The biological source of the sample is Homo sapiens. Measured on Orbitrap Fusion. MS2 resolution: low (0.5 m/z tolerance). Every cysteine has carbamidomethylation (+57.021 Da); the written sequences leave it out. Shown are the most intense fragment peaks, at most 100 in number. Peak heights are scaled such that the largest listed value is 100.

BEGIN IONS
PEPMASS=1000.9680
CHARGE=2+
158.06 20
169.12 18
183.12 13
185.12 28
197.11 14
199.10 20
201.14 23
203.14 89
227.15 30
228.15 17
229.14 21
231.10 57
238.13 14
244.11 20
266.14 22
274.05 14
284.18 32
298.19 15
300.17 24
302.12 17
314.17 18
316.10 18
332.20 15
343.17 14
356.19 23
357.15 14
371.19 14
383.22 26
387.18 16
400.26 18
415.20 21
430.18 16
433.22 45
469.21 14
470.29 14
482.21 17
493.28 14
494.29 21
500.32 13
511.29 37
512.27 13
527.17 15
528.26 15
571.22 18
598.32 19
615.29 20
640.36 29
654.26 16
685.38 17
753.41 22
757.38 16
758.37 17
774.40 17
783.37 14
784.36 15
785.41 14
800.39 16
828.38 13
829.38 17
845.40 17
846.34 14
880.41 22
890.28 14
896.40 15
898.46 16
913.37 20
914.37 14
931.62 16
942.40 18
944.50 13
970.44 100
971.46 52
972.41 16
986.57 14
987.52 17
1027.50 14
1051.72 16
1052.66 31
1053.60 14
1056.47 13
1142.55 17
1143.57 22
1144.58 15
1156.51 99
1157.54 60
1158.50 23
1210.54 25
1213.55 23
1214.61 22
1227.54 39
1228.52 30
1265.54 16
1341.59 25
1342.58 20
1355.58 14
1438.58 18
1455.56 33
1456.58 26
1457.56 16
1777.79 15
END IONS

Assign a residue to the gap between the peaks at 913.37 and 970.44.
A difference of 57.07 is observed; it matches glycine (G), residue mass 57.02.

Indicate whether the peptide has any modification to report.
Yes, specifically a heavy SILAC label on K17.

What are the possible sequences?
1. MVSDINNAWGCLEQVEK[Label:13C(6)15N(2)], probability 0.99

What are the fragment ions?
a2	203.14
b2	231.10
y2-18	266.14
y2	284.18
b3-18	300.17
y3	383.22
b4-18	415.20
b4	433.22
y4-18	493.28
y4-17	494.29
y4	511.29
y4+i	512.27
b5-18	528.26
y5	640.36
y6	753.41
b7-17	757.38
b7	774.40
b8-17	828.38
b8	845.40
y7-17	896.40
y7	913.37
y7+i	914.37
y8	970.44
y8+i	971.46
y9	1156.51
y9+i	1157.54
y10-17	1210.54
y10	1227.54
y10+i	1228.52
y11	1341.59
y11+i	1342.58
y12	1455.56
y12+i	1456.58

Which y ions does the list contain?
y2, y3, y4, y5, y6, y7, y8, y9, y10, y11 and y12.